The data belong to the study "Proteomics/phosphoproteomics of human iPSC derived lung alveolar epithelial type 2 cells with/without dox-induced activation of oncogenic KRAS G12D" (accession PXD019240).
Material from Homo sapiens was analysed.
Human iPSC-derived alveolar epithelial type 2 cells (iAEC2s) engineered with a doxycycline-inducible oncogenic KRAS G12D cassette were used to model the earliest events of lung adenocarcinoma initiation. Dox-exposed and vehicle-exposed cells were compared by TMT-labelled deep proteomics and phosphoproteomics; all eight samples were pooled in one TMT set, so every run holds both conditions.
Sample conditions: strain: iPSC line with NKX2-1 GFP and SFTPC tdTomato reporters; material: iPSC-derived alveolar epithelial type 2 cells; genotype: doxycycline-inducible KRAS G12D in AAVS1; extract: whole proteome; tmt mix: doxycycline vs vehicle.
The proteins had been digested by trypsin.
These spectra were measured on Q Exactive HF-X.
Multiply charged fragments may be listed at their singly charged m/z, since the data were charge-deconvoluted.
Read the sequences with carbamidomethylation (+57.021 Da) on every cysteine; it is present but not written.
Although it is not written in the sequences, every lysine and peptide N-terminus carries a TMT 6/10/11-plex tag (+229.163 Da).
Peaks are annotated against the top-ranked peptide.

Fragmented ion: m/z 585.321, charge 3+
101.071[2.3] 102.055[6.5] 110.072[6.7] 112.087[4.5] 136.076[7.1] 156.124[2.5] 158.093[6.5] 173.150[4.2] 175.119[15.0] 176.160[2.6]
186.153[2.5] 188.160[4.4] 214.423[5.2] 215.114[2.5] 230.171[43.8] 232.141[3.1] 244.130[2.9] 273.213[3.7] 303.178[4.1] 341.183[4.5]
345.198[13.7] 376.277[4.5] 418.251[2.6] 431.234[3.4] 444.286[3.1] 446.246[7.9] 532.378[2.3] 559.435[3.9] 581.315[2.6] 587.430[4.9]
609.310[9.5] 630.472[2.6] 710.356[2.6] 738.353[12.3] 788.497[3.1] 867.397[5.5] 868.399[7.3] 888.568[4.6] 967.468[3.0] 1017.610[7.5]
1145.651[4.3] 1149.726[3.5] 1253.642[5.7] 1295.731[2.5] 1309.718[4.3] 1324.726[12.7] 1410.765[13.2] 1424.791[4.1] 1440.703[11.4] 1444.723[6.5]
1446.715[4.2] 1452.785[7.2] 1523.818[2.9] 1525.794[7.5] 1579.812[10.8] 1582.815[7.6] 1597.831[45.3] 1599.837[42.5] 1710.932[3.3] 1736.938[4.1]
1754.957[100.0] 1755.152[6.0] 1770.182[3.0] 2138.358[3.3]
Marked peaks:
230.171	cleaved tag
175.119	y1
345.198	b1
738.353	b4
609.310	b3
446.246	b2
136.076	imm Y
102.055	imm E
158.093	y1-NH3
867.397	b5
112.087	imm R-NH3
1145.651	y8
303.178	y3
431.234	y4
788.497	y5
444.286	y6++
232.141	y2
418.251	a2
710.356	a4
581.315	a3
215.114	y2-NH3
101.071	imm Q
Candidate: DTYEEVKQAGR
Conf.: very strong
PTMs: only the fixed ones | Backbone bonds with an ion: 10 of 10 | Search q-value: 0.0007 | Taxon: Homo sapiens | Order not shown by the fragments: none